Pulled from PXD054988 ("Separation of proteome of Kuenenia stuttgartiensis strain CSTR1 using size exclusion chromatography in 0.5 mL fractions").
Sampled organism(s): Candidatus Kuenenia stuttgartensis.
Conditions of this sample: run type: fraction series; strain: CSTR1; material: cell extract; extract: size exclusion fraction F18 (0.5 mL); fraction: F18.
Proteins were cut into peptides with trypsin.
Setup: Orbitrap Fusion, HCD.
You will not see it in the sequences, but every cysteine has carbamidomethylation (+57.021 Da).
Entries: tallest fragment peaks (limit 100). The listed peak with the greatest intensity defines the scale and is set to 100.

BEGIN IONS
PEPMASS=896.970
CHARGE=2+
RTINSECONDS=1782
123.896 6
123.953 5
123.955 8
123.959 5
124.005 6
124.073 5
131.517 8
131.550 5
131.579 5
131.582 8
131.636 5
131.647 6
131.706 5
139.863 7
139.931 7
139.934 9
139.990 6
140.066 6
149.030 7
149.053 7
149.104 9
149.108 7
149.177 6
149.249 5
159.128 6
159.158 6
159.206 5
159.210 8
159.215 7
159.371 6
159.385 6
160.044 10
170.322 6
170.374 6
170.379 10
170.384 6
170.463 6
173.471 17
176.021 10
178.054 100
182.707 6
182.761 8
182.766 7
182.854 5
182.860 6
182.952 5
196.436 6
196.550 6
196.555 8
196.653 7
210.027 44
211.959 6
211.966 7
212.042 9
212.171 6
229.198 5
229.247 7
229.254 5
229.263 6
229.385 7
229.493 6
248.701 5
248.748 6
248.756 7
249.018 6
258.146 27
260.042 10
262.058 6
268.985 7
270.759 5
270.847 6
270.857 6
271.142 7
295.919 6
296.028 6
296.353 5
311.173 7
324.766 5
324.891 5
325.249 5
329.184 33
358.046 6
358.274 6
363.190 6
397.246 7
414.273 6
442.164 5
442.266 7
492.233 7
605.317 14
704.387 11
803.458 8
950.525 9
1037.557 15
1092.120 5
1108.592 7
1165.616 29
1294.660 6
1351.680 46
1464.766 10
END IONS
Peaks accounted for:
m/z 363.190: y3
m/z 492.233: y4
m/z 605.317: y5
m/z 704.387: y6
m/z 803.458: y7
m/z 950.525: y8
m/z 1037.557: y9
m/z 1108.592: y10
m/z 1165.616: y11
m/z 1294.660: y12
m/z 1351.680: y13
m/z 1464.766: y14
m/z 258.146: b3
m/z 329.184: b4
m/z 442.266: b5
m/z 311.173: b4-H2O
m/z 414.273: a5
Call: SGLALGEGASFVVLESEK
Probability: 99%
Monoisotopic mass: 1791.9254 Da
Bond coverage: 13 of 17
Organism: Kuenenia stuttgartiensis
Neutral mass: 1791.925 Da
Order not shown by the fragments: S1-L3, S16-K18